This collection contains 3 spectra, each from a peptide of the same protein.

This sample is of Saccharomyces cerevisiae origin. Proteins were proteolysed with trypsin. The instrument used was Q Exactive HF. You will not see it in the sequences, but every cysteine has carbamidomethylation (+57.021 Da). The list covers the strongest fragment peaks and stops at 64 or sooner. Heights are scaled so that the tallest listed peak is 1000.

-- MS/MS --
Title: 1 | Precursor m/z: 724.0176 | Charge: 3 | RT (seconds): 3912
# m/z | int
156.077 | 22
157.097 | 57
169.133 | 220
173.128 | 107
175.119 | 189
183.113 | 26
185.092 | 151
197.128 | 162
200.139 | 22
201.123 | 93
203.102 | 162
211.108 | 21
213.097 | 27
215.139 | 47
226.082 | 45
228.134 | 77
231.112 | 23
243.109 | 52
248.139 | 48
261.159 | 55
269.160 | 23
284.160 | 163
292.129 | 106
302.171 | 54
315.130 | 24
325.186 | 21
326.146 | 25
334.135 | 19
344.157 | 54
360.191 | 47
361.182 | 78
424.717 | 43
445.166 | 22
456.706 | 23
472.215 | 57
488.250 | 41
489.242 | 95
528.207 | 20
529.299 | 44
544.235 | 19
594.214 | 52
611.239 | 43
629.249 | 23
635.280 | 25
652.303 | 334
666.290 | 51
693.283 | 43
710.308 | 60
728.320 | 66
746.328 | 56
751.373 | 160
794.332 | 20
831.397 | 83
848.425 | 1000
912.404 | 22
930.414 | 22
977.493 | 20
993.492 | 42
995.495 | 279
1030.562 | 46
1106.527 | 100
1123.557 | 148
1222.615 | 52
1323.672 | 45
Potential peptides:
1) TTVSDNQTTVQFPVYQGER, almost certain
Marked peaks: y1 (175.119), y3 (361.182), y4 (489.242), y5 (652.303), y6 (751.373), y7 (848.425), y7^2 (424.717), y8 (995.495), y9 (1123.557), y10 (1222.615), y11 (1323.672), b2 (203.102), b3 (302.171), b7 (746.328), y3-17 (344.157), y4-17 (472.215), y5-17 (635.280), y7-17 (831.397), y9-17 (1106.527), b2-18 (185.092), b3-18 (284.160), b7-18 (728.320), b9-18 (930.414), int(PV-28) (169.133), int(TV-28) (173.128), int(TV-18) (183.113), int(PV) (197.128), int(VQ-28) (200.139), int(TV) (201.123), int(VQ) (228.134), int(NQ) (243.109), int(YQ) (292.129), int(QGE) (315.130), int(PVY) (360.191), int(SDNQ) (445.166), int(PVYQ) (488.250)

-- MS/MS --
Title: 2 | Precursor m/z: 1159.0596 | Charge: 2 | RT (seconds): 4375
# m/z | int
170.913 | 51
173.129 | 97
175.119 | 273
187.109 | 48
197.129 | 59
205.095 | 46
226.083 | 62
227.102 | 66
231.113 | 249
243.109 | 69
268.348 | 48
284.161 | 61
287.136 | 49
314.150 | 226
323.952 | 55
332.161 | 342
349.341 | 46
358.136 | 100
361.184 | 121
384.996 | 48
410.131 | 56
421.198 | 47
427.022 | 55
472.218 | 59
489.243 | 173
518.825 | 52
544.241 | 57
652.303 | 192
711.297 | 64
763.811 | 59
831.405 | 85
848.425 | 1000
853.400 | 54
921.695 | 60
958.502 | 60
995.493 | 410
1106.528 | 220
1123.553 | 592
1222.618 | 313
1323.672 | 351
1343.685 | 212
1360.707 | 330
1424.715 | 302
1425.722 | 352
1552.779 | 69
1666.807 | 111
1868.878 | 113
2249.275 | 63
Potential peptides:
1) FTTVSDNQTTVQFPVYQGER, almost certain
Marked peaks: y1 (175.119), y3 (361.184), y4 (489.243), y5 (652.303), y7 (848.425), y8 (995.493), y9 (1123.553), y10 (1222.618), y11 (1323.672), y12 (1424.715), y13 (1552.779), y14 (1666.807), y16 (1868.878), y2-17 (287.136), y4-17 (472.218), y7-17 (831.405), y9-17 (1106.528), b2-18 (231.113), b3-18 (332.161), int(VS) (187.109), int(PV) (197.129), int(NQ) (243.109), int(DNQ) (358.136), y12 13C (1425.722)

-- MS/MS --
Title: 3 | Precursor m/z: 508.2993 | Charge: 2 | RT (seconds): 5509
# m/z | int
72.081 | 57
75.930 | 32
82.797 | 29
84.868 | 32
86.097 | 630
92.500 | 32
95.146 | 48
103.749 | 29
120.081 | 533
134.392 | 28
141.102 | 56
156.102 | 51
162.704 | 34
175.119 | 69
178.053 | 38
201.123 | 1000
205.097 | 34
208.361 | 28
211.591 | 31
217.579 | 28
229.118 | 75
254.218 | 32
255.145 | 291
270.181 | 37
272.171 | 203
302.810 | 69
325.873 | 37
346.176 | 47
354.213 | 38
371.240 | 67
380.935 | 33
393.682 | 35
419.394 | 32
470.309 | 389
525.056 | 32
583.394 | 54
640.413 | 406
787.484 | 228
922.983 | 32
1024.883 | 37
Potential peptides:
1) DIFGIVVPR, almost certain
Marked peaks: y1 (175.119), y2 (272.171), y3 (371.240), y4 (470.309), y5 (583.394), y6 (640.413), y7 (787.484), b2 (229.118), y2-17 (255.145), y3-17 (354.213), a2 (201.123), int(FG) (205.097), int(GIV) (270.181), immonium V (72.081), immonium L/I (86.097), immonium F (120.081)

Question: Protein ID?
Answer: Ribosome-associated molecular chaperone SSB2 (SSB2, P40150).

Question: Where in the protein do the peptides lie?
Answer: DIFGIVVPR (412-420), FTTVSDNQTTVQFPVYQGER (432-451), TTVSDNQTTVQFPVYQGER (433-451).

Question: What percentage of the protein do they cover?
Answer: 5% of the protein: 29 of 613 residues.